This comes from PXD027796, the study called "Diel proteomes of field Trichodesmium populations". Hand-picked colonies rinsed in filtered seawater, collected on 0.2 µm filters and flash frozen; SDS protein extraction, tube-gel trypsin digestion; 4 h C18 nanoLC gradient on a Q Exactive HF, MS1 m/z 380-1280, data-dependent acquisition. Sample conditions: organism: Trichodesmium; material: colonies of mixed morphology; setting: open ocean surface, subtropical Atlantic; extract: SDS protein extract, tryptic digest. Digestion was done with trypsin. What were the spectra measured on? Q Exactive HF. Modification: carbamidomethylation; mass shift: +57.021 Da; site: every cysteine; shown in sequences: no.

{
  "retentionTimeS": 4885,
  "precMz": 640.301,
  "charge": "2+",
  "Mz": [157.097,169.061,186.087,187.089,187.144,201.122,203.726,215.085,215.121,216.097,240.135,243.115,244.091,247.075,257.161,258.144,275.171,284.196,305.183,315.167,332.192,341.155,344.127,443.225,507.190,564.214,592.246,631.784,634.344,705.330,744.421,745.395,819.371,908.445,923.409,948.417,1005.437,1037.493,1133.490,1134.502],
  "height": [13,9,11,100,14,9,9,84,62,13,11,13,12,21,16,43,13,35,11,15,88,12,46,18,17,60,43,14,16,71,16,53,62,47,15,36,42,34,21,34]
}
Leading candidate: not identified